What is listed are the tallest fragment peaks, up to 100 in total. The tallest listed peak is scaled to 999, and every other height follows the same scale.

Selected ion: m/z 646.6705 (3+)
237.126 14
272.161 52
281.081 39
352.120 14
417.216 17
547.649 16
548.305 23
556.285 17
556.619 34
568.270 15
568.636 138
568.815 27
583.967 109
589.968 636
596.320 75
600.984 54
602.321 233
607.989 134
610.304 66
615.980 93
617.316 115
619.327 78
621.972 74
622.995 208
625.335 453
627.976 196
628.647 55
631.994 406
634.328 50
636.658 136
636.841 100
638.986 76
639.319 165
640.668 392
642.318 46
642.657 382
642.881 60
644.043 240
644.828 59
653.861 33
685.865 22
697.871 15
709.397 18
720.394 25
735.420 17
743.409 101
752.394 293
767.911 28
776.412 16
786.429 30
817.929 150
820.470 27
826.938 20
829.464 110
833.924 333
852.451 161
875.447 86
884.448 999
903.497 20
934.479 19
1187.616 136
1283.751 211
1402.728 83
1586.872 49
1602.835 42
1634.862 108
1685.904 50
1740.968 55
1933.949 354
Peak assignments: {"y2": 281.08, "y3": 352.12, "y10++": 568.82, "y12": 1402.73, "y13++": 752.39, "y14++": 833.92, "y14+++": 556.29, "y15++": 884.45, "y15+++": 589.97, "y16+++": 623.00, "b3": 272.16, "b13++": 743.41, "b14": 1586.87, "b15++": 829.46, "y13-CH4SO++": 720.39, "y14-CH4SO": 1602.84, "y15-CH4SO++": 852.45, "y15-H2O++": 875.45, "b4-H2O": 417.22, "b15-H2O++": 820.47, "b16-CH4SO": 1740.97, "prec-CH4SO+++": 625.34, "prec-H2O+++": 640.67, "y14+++ isotope": 556.62}
Best hit: AVTYTEHAKRKTVTAM(+15.99)D
Match confidence: confident
Calculated monoisotopic mass: 1936.9677 Da; Precursor error: +11.3 ppm; Observed mass: 1936.990 Da; Order not fixed by the main ion series: E6-H7, A8-V13, M16-D17

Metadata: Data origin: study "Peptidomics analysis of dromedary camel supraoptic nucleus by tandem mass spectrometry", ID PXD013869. Species sampled: Camelus dromedarius. Sample conditions: run type: fraction series; material: supraoptic nucleus; setting: summer; extract: aqueous 2,5-dihydroxybenzoic acid extract, C18 HPLC fraction. No protease was used to prepare these peptides. Mass spectrometer: impact HD.